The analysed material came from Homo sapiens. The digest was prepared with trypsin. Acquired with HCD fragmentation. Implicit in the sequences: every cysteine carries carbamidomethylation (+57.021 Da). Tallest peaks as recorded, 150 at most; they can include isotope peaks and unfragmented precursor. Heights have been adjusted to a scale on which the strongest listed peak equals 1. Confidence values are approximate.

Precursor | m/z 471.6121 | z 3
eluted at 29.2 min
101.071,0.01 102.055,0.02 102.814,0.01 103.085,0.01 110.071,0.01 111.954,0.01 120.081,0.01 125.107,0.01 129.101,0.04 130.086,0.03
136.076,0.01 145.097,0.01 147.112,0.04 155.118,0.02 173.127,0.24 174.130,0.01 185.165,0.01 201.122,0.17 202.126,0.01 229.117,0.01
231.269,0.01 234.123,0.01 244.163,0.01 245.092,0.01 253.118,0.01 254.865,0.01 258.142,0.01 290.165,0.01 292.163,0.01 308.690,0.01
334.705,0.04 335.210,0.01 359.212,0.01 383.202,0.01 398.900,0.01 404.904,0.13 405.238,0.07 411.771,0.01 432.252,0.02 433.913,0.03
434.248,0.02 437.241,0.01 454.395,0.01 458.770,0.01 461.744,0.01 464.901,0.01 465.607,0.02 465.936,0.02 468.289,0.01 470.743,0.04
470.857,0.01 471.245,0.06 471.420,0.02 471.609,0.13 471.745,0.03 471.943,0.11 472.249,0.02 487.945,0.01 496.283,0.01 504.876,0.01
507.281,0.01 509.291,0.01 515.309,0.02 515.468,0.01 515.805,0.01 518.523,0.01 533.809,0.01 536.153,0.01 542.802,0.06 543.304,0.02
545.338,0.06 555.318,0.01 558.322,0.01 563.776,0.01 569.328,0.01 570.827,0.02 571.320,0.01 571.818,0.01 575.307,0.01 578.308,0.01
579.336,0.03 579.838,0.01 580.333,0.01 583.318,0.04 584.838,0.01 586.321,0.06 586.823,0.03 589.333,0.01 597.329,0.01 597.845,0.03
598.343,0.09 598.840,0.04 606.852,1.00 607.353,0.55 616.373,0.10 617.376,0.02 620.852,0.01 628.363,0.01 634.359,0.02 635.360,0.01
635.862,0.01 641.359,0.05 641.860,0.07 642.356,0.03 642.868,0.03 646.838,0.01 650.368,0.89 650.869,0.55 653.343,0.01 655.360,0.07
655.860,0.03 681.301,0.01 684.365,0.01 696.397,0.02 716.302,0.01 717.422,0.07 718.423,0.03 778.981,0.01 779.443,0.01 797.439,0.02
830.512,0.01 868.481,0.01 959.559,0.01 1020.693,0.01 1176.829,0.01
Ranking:
1) LSPRELTALREK, 99%
Backbone bonds with an ion: 11 of 11; Organism: Homo sapiens; Observed mass: 1411.814 Da; Order taken from the database: none
Fragment annotation:
102.055,immonium E
129.101,y1-H2O
130.086,y1-NH3
147.112,y1
173.127,a2
174.130,a2 isotope
201.122,b2
202.126,b2 isotope
258.142,y2-H2O
292.163,b5 2+
308.690,y5 2+
359.212,y6 2+
383.202,internal-PRE
404.904,y10 3+
405.238,y10 3+ isotope
432.252,y3
433.913,y11 3+
434.248,y11 3+ isotope
437.241,b4-NH3
465.607,precursor-H2O 3+
465.936,precursor-NH3 3+
471.609,precursor 3+
471.943,precursor 3+ isotope
496.283,internal-PREL
545.338,y4
555.318,a5
558.322,y9 2+
569.328,b10 2+
583.318,b5
597.329,internal-PRELT
597.845,y10-H2O 2+
598.343,y10-NH3 2+
598.840,y10-NH3 2+ isotope
606.852,y10 2+
607.353,y10 2+ isotope
616.373,y5
617.376,y5 isotope
641.359,y11-H2O 2+
641.860,y11-NH3 2+
642.356,y11-NH3 2+ isotope
650.368,y11 2+
650.869,y11 2+ isotope
696.397,b6
717.422,y6
718.423,y6 isotope
779.443,b7-H2O
797.439,b7
830.512,y7
868.481,b8
959.559,y8